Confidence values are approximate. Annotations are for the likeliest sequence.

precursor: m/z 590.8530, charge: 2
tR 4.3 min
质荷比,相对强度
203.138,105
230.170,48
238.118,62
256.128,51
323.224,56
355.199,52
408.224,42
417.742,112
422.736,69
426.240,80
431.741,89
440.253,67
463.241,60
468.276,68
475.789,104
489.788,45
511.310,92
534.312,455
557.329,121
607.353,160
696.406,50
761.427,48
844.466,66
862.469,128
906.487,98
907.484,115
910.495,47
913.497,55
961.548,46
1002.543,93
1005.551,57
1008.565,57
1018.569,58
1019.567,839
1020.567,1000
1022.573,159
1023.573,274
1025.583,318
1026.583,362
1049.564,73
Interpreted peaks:
203.138,y2
557.329,y6
468.276,b1
440.253,b5²⁺
489.788,b6²⁺
696.406,y7-NH3
607.353,b2-NH3
761.427,b4-NH3
862.469,b5-NH3
431.741,b5-NH3²⁺
961.548,b6-NH3
Matches:
1) [TMTpro]-YRPGTVAL (confidence 98%)
Theoretical neutral mass: 1179.6936 Da | Bond coverage: 4 of 7 | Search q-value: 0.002 | Precursor neutral mass: 1179.691 Da

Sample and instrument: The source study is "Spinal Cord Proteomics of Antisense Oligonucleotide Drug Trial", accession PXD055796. The material is from Homo sapiens. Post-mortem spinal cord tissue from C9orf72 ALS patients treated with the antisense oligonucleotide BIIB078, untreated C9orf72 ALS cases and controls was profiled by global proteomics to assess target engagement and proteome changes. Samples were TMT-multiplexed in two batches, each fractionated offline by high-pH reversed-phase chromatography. The sample: run type: fraction series; material: spinal cord tissue; extract: high-pH reversed-phase peptide fraction; fraction: 86. The protease here was trypsin. The instrument was Orbitrap Astral, and the fragmentation method was HCD.